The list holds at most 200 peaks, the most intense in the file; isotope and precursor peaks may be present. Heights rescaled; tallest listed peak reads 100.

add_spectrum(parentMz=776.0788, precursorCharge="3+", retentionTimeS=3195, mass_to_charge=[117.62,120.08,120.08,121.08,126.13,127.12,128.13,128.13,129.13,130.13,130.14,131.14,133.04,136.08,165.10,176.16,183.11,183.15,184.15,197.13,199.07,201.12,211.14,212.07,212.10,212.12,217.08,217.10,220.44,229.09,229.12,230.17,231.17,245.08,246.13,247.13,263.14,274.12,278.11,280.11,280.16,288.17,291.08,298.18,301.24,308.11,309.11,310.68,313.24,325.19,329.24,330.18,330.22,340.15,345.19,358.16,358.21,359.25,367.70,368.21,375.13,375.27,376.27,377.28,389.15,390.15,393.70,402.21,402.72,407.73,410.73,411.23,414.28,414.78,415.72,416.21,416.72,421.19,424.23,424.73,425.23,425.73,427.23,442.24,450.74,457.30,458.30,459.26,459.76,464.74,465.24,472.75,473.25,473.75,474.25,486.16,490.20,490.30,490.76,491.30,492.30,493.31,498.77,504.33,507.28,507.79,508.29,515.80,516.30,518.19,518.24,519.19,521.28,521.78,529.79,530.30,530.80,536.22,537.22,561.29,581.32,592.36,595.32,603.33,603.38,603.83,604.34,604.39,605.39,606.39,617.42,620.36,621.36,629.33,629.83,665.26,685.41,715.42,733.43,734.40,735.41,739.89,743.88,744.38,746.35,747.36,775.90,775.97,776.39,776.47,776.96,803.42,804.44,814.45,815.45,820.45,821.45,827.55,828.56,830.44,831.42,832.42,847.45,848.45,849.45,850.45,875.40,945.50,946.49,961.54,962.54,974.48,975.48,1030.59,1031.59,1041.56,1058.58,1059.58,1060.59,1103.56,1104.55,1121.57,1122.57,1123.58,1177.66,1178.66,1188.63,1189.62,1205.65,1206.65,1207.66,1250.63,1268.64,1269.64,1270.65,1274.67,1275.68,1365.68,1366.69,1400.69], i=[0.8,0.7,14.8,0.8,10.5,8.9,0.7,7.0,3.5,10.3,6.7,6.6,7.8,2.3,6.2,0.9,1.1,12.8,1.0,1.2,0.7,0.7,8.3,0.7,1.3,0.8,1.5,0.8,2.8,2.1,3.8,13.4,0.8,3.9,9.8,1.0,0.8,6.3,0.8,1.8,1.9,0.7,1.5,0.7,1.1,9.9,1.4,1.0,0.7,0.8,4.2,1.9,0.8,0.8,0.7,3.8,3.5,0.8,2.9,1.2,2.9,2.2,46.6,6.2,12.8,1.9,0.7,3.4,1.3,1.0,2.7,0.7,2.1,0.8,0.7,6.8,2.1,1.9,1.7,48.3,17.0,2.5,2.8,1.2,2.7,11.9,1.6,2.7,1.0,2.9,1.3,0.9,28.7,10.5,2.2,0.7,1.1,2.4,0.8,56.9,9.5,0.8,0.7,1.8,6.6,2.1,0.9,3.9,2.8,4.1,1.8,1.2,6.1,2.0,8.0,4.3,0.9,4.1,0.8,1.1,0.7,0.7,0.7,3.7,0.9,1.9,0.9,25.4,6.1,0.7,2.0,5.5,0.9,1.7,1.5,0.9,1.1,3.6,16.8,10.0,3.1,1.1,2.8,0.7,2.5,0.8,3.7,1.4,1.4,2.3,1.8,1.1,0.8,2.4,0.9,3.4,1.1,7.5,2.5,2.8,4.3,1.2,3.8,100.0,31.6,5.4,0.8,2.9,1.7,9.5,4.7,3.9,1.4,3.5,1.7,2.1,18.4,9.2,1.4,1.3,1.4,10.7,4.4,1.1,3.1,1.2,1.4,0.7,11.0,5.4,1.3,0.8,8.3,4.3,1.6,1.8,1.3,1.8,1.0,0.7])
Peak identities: b5 = 848.45, y2 = 491.30, y5++ = 424.73, y1 = 376.27, b5 isotope = 849.45, y3 = 604.39, b7 = 1058.58, y5++ isotope = 425.23, y4 = 733.43, immonium F = 120.08, intact tag = 230.17, internal PL-CO = 183.15, internal C(+57.02)LD = 389.15, b2 = 457.30, b8 = 1205.65, y7 = 1121.57, tag reporter = 126.13, tag reporter = 130.13, b4 = 734.40, internal FC(+57.02) = 308.11, internal C(+57.02)L-CO = 246.13, y6 = 961.54, y2 isotope = 492.30, b7 isotope = 1059.58, tag reporter = 127.12, y8 = 1268.64, internal PL = 211.14, immonium C(cam) = 133.04, tag reporter = 128.13, tag reporter = 130.14, tag reporter = 131.14, internal C(+57.02)L = 274.12, y1 isotope = 377.28, y3 isotope = 605.39, b3 = 620.36, b8 isotope = 1206.65, b5 2nd isotope = 850.45, y6 isotope = 962.54, y7 isotope = 1122.57, y8 isotope = 1269.64, b5-NH3 = 831.42, b1 = 329.24, internal FC(+57.02)LD = 536.22, internal C(+57.02)LDE = 518.19, internal DE = 245.08, internal LDE = 358.16, internal LD = 229.12, b3-NH3 = 603.33, y4-H2O = 715.42, a7 = 1030.59, tag reporter = 129.13, y4-H2O++ = 358.21, a5 = 820.45, a8 = 1177.66, b4 isotope = 735.41, b6 = 945.50, y5++ 2nd isotope = 425.73, internal PLFC(+57.02)LD = 746.35, immonium Y = 136.08, b7-NH3 = 1041.56, internal NN = 229.09, internal LFC(+57.02) = 421.19, internal C(+57.02)LD isotope = 390.15, b9 = 1365.68, internal FC(+57.02)-CO = 280.11, internal PLFC(+57.02) = 518.24, b6 isotope = 946.49, a7 isotope = 1031.59, b2 isotope = 458.30, y8 2nd isotope = 1270.65, internal DE-CO = 217.08, b7 2nd isotope = 1060.59, y7-NH3 = 1104.55, b8-NH3 = 1188.63, internal FC(+57.02) isotope = 309.11, internal NP = 212.10, b8 2nd isotope = 1207.66, y7-H2O = 1103.56, internal C(+57.02)LDE isotope = 519.19, b5-NH3 isotope = 832.42, a8 isotope = 1178.66, a1 = 301.24, a5 isotope = 821.45, y10++ = 739.89, y7 2nd isotope = 1123.58, y7++ = 561.29, b9 isotope = 1366.69, internal PL-CO isotope = 184.15, internal C(+57.02)L-CO isotope = 247.13, b3 isotope = 621.36, b3-NH3 isotope = 604.34, internal NPL = 325.19, intact tag isotope = 231.17, internal LDE-H2O = 340.15, y1-NH3 = 359.25, internal PLFC(+57.02)LD isotope = 747.36, internal FC(+57.02)LD isotope = 537.22, internal YN = 278.11, y8-H2O = 1250.63, immonium F isotope = 121.08, y2 2nd isotope = 493.31, tag reporter = 128.13, internal LD-CO = 201.12, a3 = 592.36, b8-NH3 isotope = 1189.62, y3 2nd isotope = 606.39, y5-H2O++ = 415.72
Best candidate: (+229.16)-VQYNNPLFC(+57.02)LDEIDK(+229.16) [high]
Theoretical neutral mass: 2325.2081 Da
Mass error: +2.8 ppm
Bonds covered: 14 of 14
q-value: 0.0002
Likely interfering peptide: (+229.16)-GDLGLEC(+57.02)PLSEVPIIQK(+229.16) (3+, m/z 776.11): b2 = 402.21, y2 = 504.33, y3 = 617.42, b5 = 685.41, b6 = 814.45, y5 = 827.55, b7 = 974.48, b11 = 1400.69

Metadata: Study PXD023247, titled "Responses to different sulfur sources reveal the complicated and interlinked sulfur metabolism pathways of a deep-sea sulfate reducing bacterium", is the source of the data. The material is from Oceanidesulfovibrio marinus. Experimental condition: run type: fraction series; strain: CS1; material: cells. Digestion was done with trypsin. The spectra come from Q Exactive Plus, and fragmentation was by HCD.